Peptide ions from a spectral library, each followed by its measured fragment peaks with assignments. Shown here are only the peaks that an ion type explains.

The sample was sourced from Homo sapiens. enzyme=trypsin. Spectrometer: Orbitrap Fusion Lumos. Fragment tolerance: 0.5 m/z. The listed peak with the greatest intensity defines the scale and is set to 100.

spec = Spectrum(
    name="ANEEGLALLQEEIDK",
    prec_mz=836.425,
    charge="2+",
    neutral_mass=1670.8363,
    mz=np.array([169.09,186.12,262.15,315.11,427.20,504.14,633.24,668.21,874.41,987.50,988.58,1058.47,1171.57,1228.59,1229.72,1357.74,1358.74]),
    intensity=np.array([54.6,76.2,43.2,47.0,36.3,37.5,44.1,56.2,84.7,84.3,62.1,100.0,36.7,74.9,69.6,34.9,35.6]),
    assignment=["b2-NH3","b2","y2","b3","b4-NH3","y4","y5","b7-NH3","y7","y8","y8 iso1","y9","y10","y11","y11 iso1","y12","y12 iso1"]
)
Conf.: 0.99